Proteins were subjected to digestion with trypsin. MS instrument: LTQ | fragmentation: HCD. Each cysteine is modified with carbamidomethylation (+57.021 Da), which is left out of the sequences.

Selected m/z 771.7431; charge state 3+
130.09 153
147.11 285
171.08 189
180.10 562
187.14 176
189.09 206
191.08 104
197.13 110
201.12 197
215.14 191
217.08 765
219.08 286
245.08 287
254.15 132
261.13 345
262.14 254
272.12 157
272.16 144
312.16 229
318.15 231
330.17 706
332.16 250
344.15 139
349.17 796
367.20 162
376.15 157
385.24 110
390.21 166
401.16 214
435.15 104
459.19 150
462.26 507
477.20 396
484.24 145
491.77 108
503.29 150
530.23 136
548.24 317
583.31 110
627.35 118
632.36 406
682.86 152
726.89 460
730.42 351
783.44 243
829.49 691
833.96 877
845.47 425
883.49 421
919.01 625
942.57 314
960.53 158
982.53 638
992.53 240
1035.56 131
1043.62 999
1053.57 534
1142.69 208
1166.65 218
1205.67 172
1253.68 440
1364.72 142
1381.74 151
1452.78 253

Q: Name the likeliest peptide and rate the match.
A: TDLM(ox)AVTLAQSLAHNVGIISDK
Conf.: near certain, 99%

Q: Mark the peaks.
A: 833.96 [y16++] | 349.17 [y3+] | 217.08 [b2+] | 330.17 [b3+] | 982.53 [y9+] | 919.01 [y18++] | 1053.57 [y10+] | 462.26 [y4+] | 726.89 [y14++] | 1253.68 [y12+] | 845.47 [y8+] | 883.49 [y17++] | 632.36 [y6+] | 477.20 [b4+] | 261.13 [LM(ox) internal] | 548.24 [b5+] | 219.08 [M(ox)A internal] | 147.11 [y1+] | 262.14 [y2+] | 1452.78 [y14+] | 332.16 [LM(ox)A internal] | 783.44 [y15++] | 992.53 [y19++] | 318.15 [M(ox)AV internal] | 312.16 [b3-H2O+] | 1166.65 [y11+] | 189.09 [a2+] | 201.12 [VT internal] | 215.14 [TL internal] | 187.14 [TL-CO internal] | 960.53 [y19-CH4SO++] | 376.15 [DLM(ox) internal] | 130.09 [y1-NH3+] | 682.86 [y13-NH3++] | 1381.74 [y13+] | 459.19 [b4-H2O+] | 484.24 [b5-CH4SO+] | 272.16 [AVT internal] | 1364.72 [y13-NH3+] | 530.23 [b5-H2O+] | 254.15 [AVT-H2O internal] | 1035.56 [y10-H2O+] | 627.35 [y12++] | 197.13 [TL-H2O internal] | 385.24 [AVTL internal] | 583.31 [b6-CH4SO+] | 491.77 [y9++] | 191.08 [M(ox)A-CO internal]